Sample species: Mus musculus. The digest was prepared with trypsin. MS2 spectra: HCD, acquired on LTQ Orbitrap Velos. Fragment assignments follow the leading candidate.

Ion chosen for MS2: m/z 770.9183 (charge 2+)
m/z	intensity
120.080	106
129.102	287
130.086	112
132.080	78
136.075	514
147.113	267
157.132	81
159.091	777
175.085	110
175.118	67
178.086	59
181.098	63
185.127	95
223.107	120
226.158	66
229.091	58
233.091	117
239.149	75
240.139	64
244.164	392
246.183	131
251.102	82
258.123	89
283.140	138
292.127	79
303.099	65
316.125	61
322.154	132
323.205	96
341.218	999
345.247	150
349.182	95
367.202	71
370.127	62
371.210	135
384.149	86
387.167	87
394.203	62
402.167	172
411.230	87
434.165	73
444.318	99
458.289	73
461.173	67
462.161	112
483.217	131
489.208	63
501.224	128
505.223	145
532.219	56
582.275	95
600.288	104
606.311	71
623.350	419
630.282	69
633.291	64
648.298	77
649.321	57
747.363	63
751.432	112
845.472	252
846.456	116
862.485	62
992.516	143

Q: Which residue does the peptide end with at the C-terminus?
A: Lysine, written K.

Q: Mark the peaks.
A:
129.102  y1-H2O
130.086  y1-NH3
136.075  imm Y
147.113  y1
157.132  a2
159.091  imm W
185.127  b2
244.164  y2
258.123  internal AW
283.140  internal PGQ
292.127  internal YQ
323.205  y3-H2O
341.218  y3
371.210  b3
623.350  y6
751.432  y7
862.485  y8-NH3

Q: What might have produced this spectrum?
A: LAWYQQKPGQPPK
Confidence: strong, 90%
Runners-up: LSWFQQKPGQPPK - very weak, 10%

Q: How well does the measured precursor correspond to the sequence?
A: The calculated m/z equals 770.9172; accordingly, the error equals +1.5 ppm.

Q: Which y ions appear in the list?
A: y1, y2, y3, y6 and y7.